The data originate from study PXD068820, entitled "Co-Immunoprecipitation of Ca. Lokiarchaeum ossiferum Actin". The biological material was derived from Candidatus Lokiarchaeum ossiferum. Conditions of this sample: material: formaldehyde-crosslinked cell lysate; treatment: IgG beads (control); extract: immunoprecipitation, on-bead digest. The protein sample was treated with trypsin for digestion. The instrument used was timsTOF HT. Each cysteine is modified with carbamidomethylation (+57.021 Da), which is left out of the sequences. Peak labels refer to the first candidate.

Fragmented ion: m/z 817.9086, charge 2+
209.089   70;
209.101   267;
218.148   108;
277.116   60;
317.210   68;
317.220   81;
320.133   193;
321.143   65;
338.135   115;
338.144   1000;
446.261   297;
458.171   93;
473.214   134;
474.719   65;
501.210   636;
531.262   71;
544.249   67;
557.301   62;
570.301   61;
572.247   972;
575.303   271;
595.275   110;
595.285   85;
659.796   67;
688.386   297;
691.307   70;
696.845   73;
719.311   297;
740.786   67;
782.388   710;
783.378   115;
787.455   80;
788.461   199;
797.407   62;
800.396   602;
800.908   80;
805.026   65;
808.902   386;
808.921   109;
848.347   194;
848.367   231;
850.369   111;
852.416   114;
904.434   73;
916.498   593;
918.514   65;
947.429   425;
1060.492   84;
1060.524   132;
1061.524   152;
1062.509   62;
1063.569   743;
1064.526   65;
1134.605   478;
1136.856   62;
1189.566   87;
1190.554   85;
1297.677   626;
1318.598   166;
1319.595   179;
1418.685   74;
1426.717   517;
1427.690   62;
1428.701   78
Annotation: 338.144 is b3; 572.247 is b5; 1063.569 is y9; 782.388 is y13++; 501.210 is b4; 1297.677 is y11; 916.498 is y8; 1426.717 is y12; 1134.605 is y10; 947.429 is b8; 808.902 is parent-H2O++; 719.311 is b6; 446.261 is y4; 688.386 is y6; 575.303 is y5; 209.101 is b2; 848.367 is b7; 320.133 is b3-H2O; 1319.595 is b11 M+1; 1318.598 is b11; 1061.524 is b9 M+1; 473.214 is a4; 1060.524 is b9; 595.275 is b10++; 218.148 is y2; 1189.566 is b10; 317.220 is y3; 787.455 is y7; 544.249 is a5; 659.796 is b11++; 557.301 is y5-H2O; 277.116 is FE internal
Candidate: AHEYAFEVIEEVAK - 99%
Mods: none | Chemical formula: C75H111N17O24 | Theoretical neutral mass: 1633.7988 Da | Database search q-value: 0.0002 | Source protein: Ketoisovalerate oxidoreductase subunit VorA (NEF87_002289, A0ABY6HU73) | Residues: 239-252 | Taxon: Candidatus Lokiarchaeum | Neutral mass: 1633.803 Da | Stretches of unproven order: A13-K14